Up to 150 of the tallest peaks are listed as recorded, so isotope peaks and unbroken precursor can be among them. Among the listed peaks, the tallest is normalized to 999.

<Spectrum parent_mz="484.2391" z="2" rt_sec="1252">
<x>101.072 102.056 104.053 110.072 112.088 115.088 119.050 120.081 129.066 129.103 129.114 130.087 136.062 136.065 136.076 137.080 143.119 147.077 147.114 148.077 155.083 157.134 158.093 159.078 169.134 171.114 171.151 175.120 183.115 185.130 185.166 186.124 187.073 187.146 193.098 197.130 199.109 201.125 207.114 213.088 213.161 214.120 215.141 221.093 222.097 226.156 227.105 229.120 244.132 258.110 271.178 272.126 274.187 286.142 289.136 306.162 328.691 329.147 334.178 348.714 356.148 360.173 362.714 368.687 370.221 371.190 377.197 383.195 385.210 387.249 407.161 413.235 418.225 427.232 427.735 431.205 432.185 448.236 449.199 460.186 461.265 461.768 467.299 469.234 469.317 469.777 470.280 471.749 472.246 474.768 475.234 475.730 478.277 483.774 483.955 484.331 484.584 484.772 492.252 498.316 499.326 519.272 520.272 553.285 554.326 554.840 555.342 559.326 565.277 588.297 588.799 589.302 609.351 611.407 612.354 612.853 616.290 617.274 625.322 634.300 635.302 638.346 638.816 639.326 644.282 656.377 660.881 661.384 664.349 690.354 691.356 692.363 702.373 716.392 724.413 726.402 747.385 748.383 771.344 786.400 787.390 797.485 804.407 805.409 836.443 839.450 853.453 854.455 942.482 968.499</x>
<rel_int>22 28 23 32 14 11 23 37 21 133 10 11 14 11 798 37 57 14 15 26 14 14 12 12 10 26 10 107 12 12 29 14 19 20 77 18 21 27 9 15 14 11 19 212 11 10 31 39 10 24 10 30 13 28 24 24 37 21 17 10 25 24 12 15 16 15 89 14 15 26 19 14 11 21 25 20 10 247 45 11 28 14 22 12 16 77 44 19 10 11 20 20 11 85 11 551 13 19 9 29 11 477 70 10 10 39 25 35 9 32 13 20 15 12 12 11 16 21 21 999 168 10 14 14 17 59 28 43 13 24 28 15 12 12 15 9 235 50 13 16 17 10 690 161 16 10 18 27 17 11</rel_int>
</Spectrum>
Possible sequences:
1) YGIDAAAMR, probability 0.99
Chemical formula: C41H66N12O13S
Calculated mass: 966.4593 Da
Precursor error: +4.5 ppm
Matched intensity: 64%
Cleavages seen: 8 of 8
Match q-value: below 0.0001
Protein: Sigma-54 dependent transcriptional regulator/response regulator (DVU_0946, Q72DI3)
Residues: 464-472
Protein's organism: Nitratidesulfovibrio vulgaris
Neutral mass: 966.464 Da
Fragment annotation:
175.120	y1
306.162	y2
377.197	y3
448.236	y4
519.272	y5
634.300	y6
747.385	y7
804.407	y8
221.093	b2
334.178	b3
158.093	y1-NH3
289.136	y2-NH3
360.173	y3-NH3
431.205	y4-NH3
616.290	y6-H2O
617.274	y6-NH3
786.400	y8-H2O
193.098	a2
475.234	prec-H2O++
143.119	int(GI-CO)
159.078	int(DA-CO)
171.114	int(GI)
187.073	int(DA)
201.125	int(ID-CO)
214.120	int(AAA)
229.120	int(ID)
258.110	int(DAA)
286.142	int(GID)
329.147	int(DAAA)
104.053	imm(M)
112.088	imm(R-NH3)
129.114	imm(R)
136.076	imm(Y)
137.080	imm(Y) 13C
222.097	b2 13C
520.272	y5 13C
635.302	y6 13C
748.383	y7 13C
805.409	y8 13C
Another precursor seems to contribute: RVNKPEEIVAVGDAVNVK, charge 4, m/z 485.03; its peaks: y1 147.114, b3 370.221, b4 498.316, b6 724.413, b7 853.453

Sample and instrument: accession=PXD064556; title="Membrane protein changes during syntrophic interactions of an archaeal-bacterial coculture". The study's record names Nitratidesulfovibrio vulgaris str. Hildenborough and Methanococcus maripaludis S2. Recorded for this sample: material: whole cells; medium: CCMA medium, anaerobic, 37 °C; time: stationary phase. Proteins were proteolysed with trypsin. The peptide ions were fragmented by HCD; the mass spectrometer was Orbitrap Exploris 480.